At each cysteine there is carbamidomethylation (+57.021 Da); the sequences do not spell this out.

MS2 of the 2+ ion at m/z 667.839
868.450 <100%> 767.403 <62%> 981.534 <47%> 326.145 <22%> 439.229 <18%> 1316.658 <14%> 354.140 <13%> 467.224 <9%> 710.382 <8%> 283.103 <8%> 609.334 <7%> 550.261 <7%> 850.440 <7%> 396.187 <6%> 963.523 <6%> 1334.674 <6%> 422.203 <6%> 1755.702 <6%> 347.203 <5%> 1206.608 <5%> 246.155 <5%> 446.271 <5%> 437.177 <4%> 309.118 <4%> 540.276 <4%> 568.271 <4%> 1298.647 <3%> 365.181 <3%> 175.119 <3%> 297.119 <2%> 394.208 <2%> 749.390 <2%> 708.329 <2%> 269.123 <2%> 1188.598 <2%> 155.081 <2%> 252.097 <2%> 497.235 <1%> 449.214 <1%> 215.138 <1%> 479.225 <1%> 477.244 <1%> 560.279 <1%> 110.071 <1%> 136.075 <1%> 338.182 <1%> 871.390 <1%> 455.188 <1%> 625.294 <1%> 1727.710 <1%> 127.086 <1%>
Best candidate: QQKAVDPLEER with a sodium ion in place of a proton (+21.982 Da) (unlocalised)
Conf.: fairly confident
Protein's organism: Mus musculus; Measured neutral mass: 1333.663 Da
Peaks accounted for: 175.119 (y1), 309.118 (y2-NH3), 326.145 (y2), 437.177 (y3-H2O), 439.229 (b4-NH3), 455.188 (y3), 467.224 (y8-NH3++), 550.261 (y4-H2O), 568.271 (y4), 749.390 (b7-H2O), 767.403 (b7), 1188.598 (y10-H2O), 1206.608 (y10), 1334.674 (p)

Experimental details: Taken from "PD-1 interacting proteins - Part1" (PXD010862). Taxon: Mus musculus. The study identifies proteins interacting with the coinhibitory receptor PD-1 in primary mouse CD4+ effector T cells by affinity purification of endogenously Twin-Strep-tagged PD-1 followed by mass spectrometry. Cells from PD-1-OST knock-in mice and from wild-type control mice were left unstimulated or treated with pervanadate for 2, 5 or 15 min, in three independent biological replicates. Experimental condition: material: CD4+ effector T cells; extract: Strep-Tactin affinity purification of PD-1 complexes. Protease: trypsin. The mass spectrometer used for acquisition was Orbitrap Fusion Lumos. The software merged each recognised isotope cluster into one peak at charge 1.